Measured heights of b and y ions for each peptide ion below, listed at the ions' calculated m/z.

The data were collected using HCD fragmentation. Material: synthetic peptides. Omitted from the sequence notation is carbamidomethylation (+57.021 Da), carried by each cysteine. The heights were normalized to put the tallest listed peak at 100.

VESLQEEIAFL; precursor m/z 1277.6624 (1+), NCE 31
999.499: 31 "b9"
928.462: 36 "b8"
815.378: 100 "b7"
686.336: 62 "b6"
557.293: 44 "b5"
429.234: 27 "b4"
316.150: 74 "b3"
279.170: 10 "y2"
229.118: 52 "b2"

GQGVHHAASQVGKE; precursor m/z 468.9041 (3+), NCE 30
973.460: 3 "b10"
926.469: 17 "y9"
845.401: 3 "b9"
789.410: 15 "y8"
718.373: 14 "y7"
647.336: 20 "y6"
629.326: 4 "b13 2+"
616.295: 4 "b6"
610.313: 100 "y12 2+"
581.802: 5 "y11 2+"
565.279: 3 "b12 2+"
560.304: 4 "y5"
536.768: 5 "b11 2+"
532.268: 31 "y10 2+"
487.234: 13 "b10 2+"
479.236: 5 "b5"
463.738: 12 "y9 2+"
432.245: 19 "y4"
423.204: 5 "b9 2+"
379.688: 7 "b8 2+"
344.170: 7 "b7 2+"
342.177: 2 "b4"
333.177: 24 "y3"
324.172: 3 "y6 2+"
276.155: 14 "y2"
243.109: 5 "b3"
186.087: 40 "b2"
148.060: 17 "y1"

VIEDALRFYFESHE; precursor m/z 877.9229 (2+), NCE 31
1542.686: 17 "y12"
1470.726: 67 "b12"
1413.643: 9 "y11"
1383.694: 57 "b11"
1298.616: 5 "y10"
1254.652: 20 "b10"
1227.579: 7 "y9"
1114.495: 8 "y8"
1107.583: 23 "b9"
958.394: 8 "y7"
944.520: 10 "b8"
828.389: 17 "y13 2+"
811.326: 9 "y6"
804.396: 25 "b13 2+"
797.452: 18 "b7"
771.847: 21 "y12 2+"
707.325: 16 "y11 2+"
692.351: 3 "b11 2+"
649.812: 27 "y10 2+"
648.262: 22 "y5"
627.830: 1 "b10 2+"
554.295: 2 "b9 2+"
528.266: 6 "b5"
501.194: 23 "y4"
472.764: 1 "b8 2+"
457.229: 5 "b4"
399.229: 2 "b7 2+"
372.151: 69 "y3"
342.202: 3 "b3"
285.119: 100 "y2"
213.160: 27 "b2"
148.060: 3 "y1"

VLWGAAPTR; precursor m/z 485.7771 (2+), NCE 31
871.478: 5 "y8"
758.394: 98 "y7"
572.315: 100 "y6"
515.294: 22 "y5"
456.261: 3 "b4"
444.257: 18 "y4"
379.701: 5 "y7 2+"
373.219: 16 "y3"
213.160: 13 "b2"
175.119: 4 "y1"

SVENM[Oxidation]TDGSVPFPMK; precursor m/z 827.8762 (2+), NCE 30
1468.645: 5 "y13"
1339.602: 9 "y12"
1225.559: 9 "y11"
1078.524: 40 "y10"
977.476: 31 "y9"
937.357: 3 "b9"
862.449: 22 "y8"
805.428: 3 "y7"
718.396: 9 "y6"
670.305: 2 "y12 2+"
619.327: 100 "y5"
577.229: 7 "b5"
522.274: 7 "y4"
430.193: 3 "b4"
375.206: 90 "y3"
316.150: 6 "b3"
278.153: 6 "y2"
187.108: 24 "b2"
147.113: 14 "y1"

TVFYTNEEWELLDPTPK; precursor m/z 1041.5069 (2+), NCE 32
1734.822: 4 "y14"
1571.759: 14 "y13"
1470.711: 10 "y12"
1356.668: 10 "y11"
1227.626: 15 "y10"
1098.583: 27 "y9"
912.504: 23 "y8"
855.388: 3 "b7"
783.461: 23 "y7"
670.377: 19 "y6"
612.303: 2 "b5"
557.293: 38 "y5"
511.255: 4 "b4"
442.266: 100 "y4"
348.192: 41 "b3"
345.213: 6 "y3"
244.166: 77 "y2"
201.123: 77 "b2"
147.113: 5 "y1"

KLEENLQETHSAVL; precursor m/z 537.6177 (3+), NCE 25
884.447: 2 "y8"
756.389: 6 "y7"
740.376: 100 "b13 2+"
727.398: 8 "b6"
690.841: 67 "b12 2+"
655.323: 10 "b11 2+"
627.346: 2 "y6"
614.314: 9 "b5"
611.807: 4 "b10 2+"
500.271: 2 "b4"
442.727: 1 "y8 2+"
428.232: 1 "b7 2+"
371.229: 2 "b3"
364.203: 3 "b6 2+"
242.186: 1 "b2"
231.170: 8 "y2"
132.102: 62 "y1"

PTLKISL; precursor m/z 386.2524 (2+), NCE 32
674.445: 59 "y6"
640.403: 10 "b6"
573.397: 53 "y5"
553.371: 18 "b5"
460.313: 93 "y4"
440.287: 39 "b4"
332.218: 12 "y3"
320.705: 10 "b6 2+"
312.192: 31 "b3"
219.134: 100 "y2"
199.108: 72 "b2"
132.102: 81 "y1"